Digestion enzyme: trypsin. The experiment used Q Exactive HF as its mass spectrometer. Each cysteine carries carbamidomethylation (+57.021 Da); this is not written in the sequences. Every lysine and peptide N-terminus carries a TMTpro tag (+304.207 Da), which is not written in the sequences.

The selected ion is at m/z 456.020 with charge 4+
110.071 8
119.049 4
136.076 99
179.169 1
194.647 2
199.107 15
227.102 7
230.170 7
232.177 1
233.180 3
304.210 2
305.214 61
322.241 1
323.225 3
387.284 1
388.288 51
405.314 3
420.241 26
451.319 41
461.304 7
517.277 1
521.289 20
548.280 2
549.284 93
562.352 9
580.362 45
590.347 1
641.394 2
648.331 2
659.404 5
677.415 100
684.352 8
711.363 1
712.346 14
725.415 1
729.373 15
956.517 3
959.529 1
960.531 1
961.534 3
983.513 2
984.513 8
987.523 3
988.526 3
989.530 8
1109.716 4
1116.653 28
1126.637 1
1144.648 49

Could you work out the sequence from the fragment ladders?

A precursor at m/z 456.020 with charge 4+ means a neutral mass of 1820.051 Da.

y ladder as read from the C-terminus, with water plus a proton (19.018) as the base:
y1 451.319: +432.301 = K(+304.21)
y2 580.362: +129.043 = E
y3 677.415: +97.053 = P
y4 1109.716: +432.301 = K(+304.21)
Remaining mass between the last y ion and MH+: 711.34 = an open gap

Reading from the N-terminal end, the b series starts at a proton (1.007):
b1 420.241: +419.234 = D with the terminal +304.21
b2 549.284: +129.043 = E
b3 712.346: +163.062 = Y
b4 1144.648: +432.302 = K(+304.21)
From the final b ion to the whole peptide (MH+ minus water): 658.40 = an open gap

Answer: the peptide is DEYKPEK, with calculated mass 1820.050 Da.

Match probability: 99%
Assigned peaks: y1 (451.319), y2 (580.362), y3 (677.415), y4 (1109.716), b1 (420.241), b2 (549.284), b3 (712.346), b4 (1144.648), y2-18 (562.352), y3-18 (659.404), b4-18 (1126.637), a2 (521.289), a3 (684.352), a4 (1116.653), internal-PE-28 (199.107), internal-PE (227.102), internal-EYK (725.415), Imm-Y (136.076), cleaved tag (305.214)